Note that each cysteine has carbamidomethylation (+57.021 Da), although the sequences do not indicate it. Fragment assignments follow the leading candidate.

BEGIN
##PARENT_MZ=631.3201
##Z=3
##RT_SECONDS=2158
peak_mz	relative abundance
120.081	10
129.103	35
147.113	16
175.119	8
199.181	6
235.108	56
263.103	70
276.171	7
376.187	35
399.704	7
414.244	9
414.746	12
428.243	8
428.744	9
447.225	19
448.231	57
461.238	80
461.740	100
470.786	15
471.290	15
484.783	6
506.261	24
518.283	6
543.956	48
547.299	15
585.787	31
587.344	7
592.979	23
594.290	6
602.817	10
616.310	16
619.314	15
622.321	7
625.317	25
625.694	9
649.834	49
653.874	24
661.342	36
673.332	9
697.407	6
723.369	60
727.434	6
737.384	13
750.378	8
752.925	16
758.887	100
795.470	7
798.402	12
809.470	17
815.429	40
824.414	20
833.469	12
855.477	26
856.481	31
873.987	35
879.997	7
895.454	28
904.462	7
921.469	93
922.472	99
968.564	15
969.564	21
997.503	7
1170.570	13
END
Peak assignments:
y1: 175.119
y3: 448.231
y4: 547.299
y5: 661.342
y6: 798.402
y6++: 399.704
y7: 895.454
y10: 1170.570
y10++: 585.787
y11++: 649.834
y12++: 723.369
y13++: 758.887
y13+++: 506.261
y14++: 815.429
y14+++: 543.956
y15+++: 592.979
b2: 263.103
b3: 376.187
b4: 447.225
b5: 594.290
b9: 997.503
b11++: 616.310
b12++: 673.332
y13-NH3++: 750.378
a2: 235.108
p-H2O+++: 625.317
int. FK: 276.171
Imm-F: 120.081
Leading candidate: DFIAFKSSTPHNVSWR
ID confidence: 99%
Modifications: none | Calculated monoisotopic mass: 1890.9377 Da | Precursor error: +0.4 ppm | Bond coverage: 12 of 15 | Precursor neutral mass: 1890.938 Da

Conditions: Experimental condition: run type: standard. Precursors were fragmented using HCD. The peptides are synthetic standards.